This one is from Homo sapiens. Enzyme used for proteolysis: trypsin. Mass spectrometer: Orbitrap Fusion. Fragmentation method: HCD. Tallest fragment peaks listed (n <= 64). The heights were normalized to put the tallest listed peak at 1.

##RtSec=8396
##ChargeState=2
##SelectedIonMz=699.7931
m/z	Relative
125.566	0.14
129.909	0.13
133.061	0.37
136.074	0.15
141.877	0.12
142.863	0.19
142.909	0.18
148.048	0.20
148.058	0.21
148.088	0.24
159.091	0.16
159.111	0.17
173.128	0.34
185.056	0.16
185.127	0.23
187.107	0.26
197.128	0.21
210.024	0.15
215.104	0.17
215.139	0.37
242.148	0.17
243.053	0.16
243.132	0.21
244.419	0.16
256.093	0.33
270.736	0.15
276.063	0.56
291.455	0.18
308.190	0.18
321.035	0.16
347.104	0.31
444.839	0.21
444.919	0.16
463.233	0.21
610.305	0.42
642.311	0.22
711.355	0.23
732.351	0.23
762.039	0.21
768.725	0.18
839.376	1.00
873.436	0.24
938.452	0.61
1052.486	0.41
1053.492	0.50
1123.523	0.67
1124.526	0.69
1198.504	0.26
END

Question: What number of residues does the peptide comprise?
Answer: It has 11 residues.

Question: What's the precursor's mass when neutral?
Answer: Take the m/z, subtract 1.00728, multiply what remains by 2, and you get 1397.572 Da.

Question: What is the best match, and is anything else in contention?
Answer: DC(cam)ANVNDFFMR(+10) [0.99]

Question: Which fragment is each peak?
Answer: {"839.376": "y6", "1124.526": "y9 M+1", "1123.523": "y9", "938.452": "y7", "276.063": "b2", "1053.492": "y8 M+1", "610.305": "y4", "1052.486": "y8", "347.104": "b3", "185.127": "y1", "463.233": "y3"}

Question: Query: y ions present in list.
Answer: y1, y3, y4, y6, y7, y8 and y9.

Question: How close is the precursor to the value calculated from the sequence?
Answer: Since the calculated m/z is 699.7939, the error works out to -1.1 ppm.